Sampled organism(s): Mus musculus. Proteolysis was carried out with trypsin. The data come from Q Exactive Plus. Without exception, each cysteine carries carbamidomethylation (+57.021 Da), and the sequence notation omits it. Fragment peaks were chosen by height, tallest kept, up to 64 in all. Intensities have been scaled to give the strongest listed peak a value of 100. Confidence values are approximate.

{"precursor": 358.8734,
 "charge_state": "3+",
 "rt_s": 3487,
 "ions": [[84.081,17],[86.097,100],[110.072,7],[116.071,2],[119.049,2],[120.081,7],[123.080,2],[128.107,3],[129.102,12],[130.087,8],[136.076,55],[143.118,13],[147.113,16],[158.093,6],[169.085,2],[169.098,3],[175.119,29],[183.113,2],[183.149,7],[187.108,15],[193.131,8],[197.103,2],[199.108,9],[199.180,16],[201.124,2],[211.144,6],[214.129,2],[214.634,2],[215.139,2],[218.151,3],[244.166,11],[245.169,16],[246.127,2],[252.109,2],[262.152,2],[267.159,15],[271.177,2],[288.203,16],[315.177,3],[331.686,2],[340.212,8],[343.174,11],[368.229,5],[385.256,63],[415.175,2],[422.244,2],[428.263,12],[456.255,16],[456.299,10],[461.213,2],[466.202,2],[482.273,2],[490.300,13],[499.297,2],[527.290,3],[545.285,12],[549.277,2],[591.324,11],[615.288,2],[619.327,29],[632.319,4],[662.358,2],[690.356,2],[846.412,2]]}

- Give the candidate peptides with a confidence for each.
  GREIYAPIR [99%]

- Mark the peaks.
  175.119 is y1, 288.203 is y2, 385.256 is y3, 193.131 is y3²⁺, 214.129 is b2, 343.174 is b3, 456.255 is b4, 690.356 is b6, 158.093 is y1-NH3, 271.177 is y2-NH3, 368.229 is y3-NH3, 422.244 is y7-H2O²⁺, 197.103 is b2-NH3, 315.177 is a3, 428.263 is a4, 662.358 is a6, 169.098 is int AP, 183.149 is int PI-CO, 211.144 is int PI, 86.097 is imm(L/I), 136.076 is imm(Y)

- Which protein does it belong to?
  Inactive hydroxysteroid dehydrogenase-like protein 1 (Hsdl1, Q8BTX9), residues 129 to 137.

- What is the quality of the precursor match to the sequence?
  Theoretical m/z = 358.8733, thus error = +0.2 ppm.

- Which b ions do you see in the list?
  b2, b3, b4 and b6.

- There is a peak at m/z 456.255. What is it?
  m/z 456.255 is b4: the first 4 residues (GREI), charge 1+.